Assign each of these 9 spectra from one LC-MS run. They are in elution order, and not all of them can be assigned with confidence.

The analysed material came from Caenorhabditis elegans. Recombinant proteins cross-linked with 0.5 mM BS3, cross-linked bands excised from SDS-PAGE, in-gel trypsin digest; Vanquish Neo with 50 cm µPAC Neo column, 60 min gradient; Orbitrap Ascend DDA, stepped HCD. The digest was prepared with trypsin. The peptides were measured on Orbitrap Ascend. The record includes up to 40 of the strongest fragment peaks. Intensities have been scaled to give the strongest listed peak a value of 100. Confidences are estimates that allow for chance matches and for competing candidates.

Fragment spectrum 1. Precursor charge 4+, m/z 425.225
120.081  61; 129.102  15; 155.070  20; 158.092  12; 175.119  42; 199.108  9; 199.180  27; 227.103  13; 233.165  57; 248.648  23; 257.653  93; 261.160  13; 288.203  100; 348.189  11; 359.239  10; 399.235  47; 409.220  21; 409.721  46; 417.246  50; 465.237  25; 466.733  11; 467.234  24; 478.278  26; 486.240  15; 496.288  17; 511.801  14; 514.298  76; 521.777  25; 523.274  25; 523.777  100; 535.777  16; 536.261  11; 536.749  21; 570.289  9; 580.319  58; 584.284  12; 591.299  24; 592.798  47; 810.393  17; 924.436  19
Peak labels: 175.119: y1, 288.203: y2, 417.246: y3, 514.298: y4, 257.653: y4(2+), 261.160: b2, 486.240: b7(2+), 535.777: b8(2+), 592.798: b9(2+), 158.092: y1-NH3, 399.235: y3-H2O, 496.288: y4-H2O, 248.648: y4-H2O(2+), 584.284: b9-NH3(2+), 233.165: a2, 348.189: a3, 199.108: int PE-CO, 227.103: int PE, 120.081: immonium F
Peptide call: LFDKIH[+57.0215]C[+57.0215]VNPEIR, speculative; else LFDK[+57.0215]IHC[+57.0215]VNPEIR, speculative; else [+57.0215]-LFDKIHC[+57.0215]VNPEIR, speculative; else LFD[+57.0215]KIHC[+57.0215]VNPEIR, speculative
Positional isomers that this scan does not fully resolve.

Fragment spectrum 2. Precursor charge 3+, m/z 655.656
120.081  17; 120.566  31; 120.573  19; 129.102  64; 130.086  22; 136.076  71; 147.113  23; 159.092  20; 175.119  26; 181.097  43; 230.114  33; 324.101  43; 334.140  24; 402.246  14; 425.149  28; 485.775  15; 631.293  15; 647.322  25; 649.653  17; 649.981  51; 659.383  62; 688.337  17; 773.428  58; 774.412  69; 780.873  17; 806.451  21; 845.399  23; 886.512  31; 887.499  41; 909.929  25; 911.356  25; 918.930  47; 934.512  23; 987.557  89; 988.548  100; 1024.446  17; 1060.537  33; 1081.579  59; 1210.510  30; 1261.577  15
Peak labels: 147.113: y1, 1261.577: y10, 631.293: y10(2+), 780.873: y12(2+), 845.399: y13(2+), 918.930: y14(2+), 909.929: b14(2+), 129.102: y1-H2O, 130.086: y1-NH3, 649.653: parent-H2O(3+), 649.981: parent-NH3(3+), 120.081: immonium F, 159.092: immonium W
Peptide call: KFEWLSDEEAHFNK[+57.0215]K, speculative; else KFEWLSDEEAH[+57.0215]FNKK, speculative; else KFEWLSDEE[+57.0215]AHFNKK, speculative
Positional isomers that this scan does not fully resolve.

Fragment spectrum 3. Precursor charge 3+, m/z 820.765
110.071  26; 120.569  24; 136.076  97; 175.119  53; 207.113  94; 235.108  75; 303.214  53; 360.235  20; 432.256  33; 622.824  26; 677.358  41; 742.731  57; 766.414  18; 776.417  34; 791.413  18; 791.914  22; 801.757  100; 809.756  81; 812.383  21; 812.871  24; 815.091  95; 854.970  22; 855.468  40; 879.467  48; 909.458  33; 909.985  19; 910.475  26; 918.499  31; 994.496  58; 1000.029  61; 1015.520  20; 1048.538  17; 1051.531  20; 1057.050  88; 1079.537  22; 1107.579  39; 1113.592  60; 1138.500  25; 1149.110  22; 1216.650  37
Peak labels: 175.119: y1, 303.214: y2, 432.256: y3, 879.467: y6, 994.496: y7, 1107.579: y8, 622.824: y9(2+), 776.417: y12(2+), 918.499: y14(2+), 1000.029: y15(2+), 1057.050: y16(2+), 1113.592: y17(2+), 742.731: y17(3+), 1149.110: y18(2+), 766.414: y18(3+), 235.108: b2, 909.458: b7, 1216.650: b10, 677.358: b11(2+), 791.413: b13(2+), 1079.537: b17(2+), 909.985: y14-NH3(2+), 1048.538: y16-NH3(2+), 207.113: a2, 815.091: parent-NH3(3+), 110.071: immonium H, 136.076: immonium Y, 791.914: b13(2+) M+1
Peptide call: YALNYQRPPLHIDK[+57.0215]FDEKR, tentative; else YALNYQRPPLHIDKFD[+57.0215]EKR, speculative
Positional isomers that this scan does not fully resolve.

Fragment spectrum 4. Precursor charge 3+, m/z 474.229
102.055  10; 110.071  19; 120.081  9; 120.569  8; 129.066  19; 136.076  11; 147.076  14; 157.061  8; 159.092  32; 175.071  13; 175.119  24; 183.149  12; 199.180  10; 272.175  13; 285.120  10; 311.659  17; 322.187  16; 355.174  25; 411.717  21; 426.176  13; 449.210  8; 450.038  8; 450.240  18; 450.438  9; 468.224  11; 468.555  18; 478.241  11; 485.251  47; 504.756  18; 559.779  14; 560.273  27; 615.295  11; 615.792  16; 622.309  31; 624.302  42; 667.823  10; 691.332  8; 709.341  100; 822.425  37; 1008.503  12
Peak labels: 175.119: y1, 322.187: y2, 485.251: y3, 622.309: y4, 311.659: y4(2+), 709.341: y5, 355.174: y5(2+), 822.425: y6, 411.717: y6(2+), 1008.503: y7, 504.756: y7(2+), 157.061: b2, 285.120: b3, 691.332: y5-H2O, 559.779: y8-H2O(2+), 560.273: y8-NH3(2+), 624.302: y9-NH3(2+), 129.066: a2, 468.224: parent-H2O(3+), 468.555: parent-NH3(3+), 110.071: immonium H, 120.081: immonium F, 136.076: immonium Y, 159.092: immonium W
Peptide call: SS[-18.0106]QQWISHYFR, speculative; else S[-18.0106]SQQWISHYFR, speculative
Positional isomers that this scan does not fully resolve.

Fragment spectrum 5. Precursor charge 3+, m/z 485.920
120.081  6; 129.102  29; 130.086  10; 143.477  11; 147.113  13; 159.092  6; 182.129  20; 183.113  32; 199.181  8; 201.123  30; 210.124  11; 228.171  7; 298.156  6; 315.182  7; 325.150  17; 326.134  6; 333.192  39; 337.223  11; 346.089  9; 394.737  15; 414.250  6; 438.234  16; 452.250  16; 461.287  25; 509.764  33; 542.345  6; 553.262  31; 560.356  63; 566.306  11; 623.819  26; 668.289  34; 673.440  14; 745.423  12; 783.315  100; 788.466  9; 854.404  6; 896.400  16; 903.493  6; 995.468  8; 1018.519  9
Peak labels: 147.113: y1, 333.192: y2, 461.287: y3, 560.356: y4, 673.440: y5, 337.223: y5(2+), 788.466: y6, 394.737: y6(2+), 903.493: y7, 452.250: y7(2+), 1018.519: y8, 509.764: y8(2+), 566.306: y9(2+), 325.150: b3, 438.234: b4, 553.262: b5, 668.289: b6, 783.315: b7, 896.400: b8, 995.468: b9, 129.102: y1-H2O, 130.086: y1-NH3, 315.182: y2-H2O, 542.345: y4-H2O, 210.124: b2-H2O, 228.171: int VK, 326.134: int D[-18.0106]LD, 346.089: int DDD, 414.250: int VKW, 159.092: immonium W
Peptide call: QVD[-18.0106]LDDDIVKWK, tentative

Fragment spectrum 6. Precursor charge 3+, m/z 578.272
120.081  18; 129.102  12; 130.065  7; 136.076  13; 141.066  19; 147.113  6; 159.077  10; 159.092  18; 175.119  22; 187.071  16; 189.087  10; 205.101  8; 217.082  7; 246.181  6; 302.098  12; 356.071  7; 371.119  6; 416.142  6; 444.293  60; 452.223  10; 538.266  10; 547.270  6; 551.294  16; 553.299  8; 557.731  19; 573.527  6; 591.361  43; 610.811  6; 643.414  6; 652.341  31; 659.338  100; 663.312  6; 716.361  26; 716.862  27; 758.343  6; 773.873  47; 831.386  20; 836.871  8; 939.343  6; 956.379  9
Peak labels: 175.119: y1, 444.293: y4, 591.361: y5, 553.299: y8(2+), 610.811: y9(2+), 659.338: y10(2+), 716.361: y11(2+), 773.873: y12(2+), 831.386: y13(2+), 187.071: b2, 302.098: b3, 416.142: b4, 956.379: b8, 939.343: b8-NH3, 159.077: a2, 120.081: immonium F, 159.092: immonium W, 716.862: y11(2+) M+1
Peptide call: ADDNPDRD[+57.0215]WFGVIR, fair

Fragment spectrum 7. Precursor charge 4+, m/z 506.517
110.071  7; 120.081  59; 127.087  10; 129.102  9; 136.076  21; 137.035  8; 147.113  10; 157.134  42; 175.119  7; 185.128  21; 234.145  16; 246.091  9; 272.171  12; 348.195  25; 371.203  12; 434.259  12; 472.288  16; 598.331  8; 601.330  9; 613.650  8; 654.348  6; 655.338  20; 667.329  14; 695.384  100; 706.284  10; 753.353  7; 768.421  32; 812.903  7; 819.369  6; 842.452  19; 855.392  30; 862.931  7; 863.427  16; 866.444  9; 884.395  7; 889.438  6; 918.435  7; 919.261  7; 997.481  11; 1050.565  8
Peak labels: 147.113: y1, 234.145: y2, 371.203: y3, 598.331: y5, 695.384: y6, 348.195: y6(2+), 842.452: y7, 812.903: y14(2+), 863.427: y15(2+), 613.650: y16(3+), 185.128: b2, 1050.565: b10, 129.102: y1-H2O, 157.134: a2, 110.071: immonium H, 120.081: immonium F
Peptide call: LALTASHIN[+0.9840]QMFPNIHSK, tentative; else LALTASHINQ[+0.9840]MFPNIHSK, speculative
Positional isomers that this scan does not fully resolve.

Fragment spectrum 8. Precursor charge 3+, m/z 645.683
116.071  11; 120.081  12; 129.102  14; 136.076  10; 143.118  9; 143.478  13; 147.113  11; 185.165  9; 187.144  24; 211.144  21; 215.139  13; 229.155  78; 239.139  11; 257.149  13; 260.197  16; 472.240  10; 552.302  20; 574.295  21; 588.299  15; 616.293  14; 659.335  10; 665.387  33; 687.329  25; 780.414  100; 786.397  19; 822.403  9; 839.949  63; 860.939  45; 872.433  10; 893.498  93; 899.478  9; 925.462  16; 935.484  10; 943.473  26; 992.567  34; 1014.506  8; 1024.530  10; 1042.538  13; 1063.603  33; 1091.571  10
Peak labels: 147.113: y1, 260.197: y2, 552.302: y4, 665.387: y5, 780.414: y6, 893.498: y7, 992.567: y8, 1063.603: y9, 839.949: y15(2+), 257.149: b2, 872.433: b8, 943.473: b9, 472.240: b9(2+), 1042.538: b10, 129.102: y1-H2O, 239.139: b2-H2O, 925.462: b9-H2O, 1024.530: b10-H2O, 116.071: a1, 229.155: a2, 136.076: immonium Y
Peptide call: [+42.0106]-TISDKDGIAVIDLYELK, tentative

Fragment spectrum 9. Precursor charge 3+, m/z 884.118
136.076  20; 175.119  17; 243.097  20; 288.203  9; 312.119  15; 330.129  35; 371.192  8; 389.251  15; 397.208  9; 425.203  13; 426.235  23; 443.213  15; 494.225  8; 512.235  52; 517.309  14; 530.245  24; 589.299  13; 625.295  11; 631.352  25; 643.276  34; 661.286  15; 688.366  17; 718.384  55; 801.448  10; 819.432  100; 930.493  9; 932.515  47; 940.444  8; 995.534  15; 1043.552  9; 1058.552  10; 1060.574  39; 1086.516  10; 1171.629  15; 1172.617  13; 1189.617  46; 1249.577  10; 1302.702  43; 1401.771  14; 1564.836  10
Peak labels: 175.119: y1, 288.203: y2, 389.251: y3, 517.309: y4, 631.352: y5, 718.384: y6, 819.432: y7, 932.515: y8, 1060.574: y9, 1189.617: y10, 1302.702: y11, 1401.771: y12, 1564.836: y13, 995.534: y17(2+), 243.097: b2, 330.129: b3, 443.213: b4, 530.245: b5, 661.286: b6, 1086.516: b10, 1249.577: b11, 1043.552: y9-NH3, 312.119: b3-H2O, 425.203: b4-H2O, 512.235: b5-H2O, 643.276: b6-H2O, 940.444: b9-H2O, 371.192: int LEQ, 426.235: int PSIQ, 589.299: int PSIQY, 688.366: int PSIQYV, 136.076: immonium Y
Peptide call: [+26.0157]-TDSLSMPSIQYVLEQLTSNQTLR, good
Modified residues: an acetaldehyde adduct on the N-terminus
Backbone bonds with an ion: 18 of 22
Stretches of unproven order: T1-D2, P7-Q10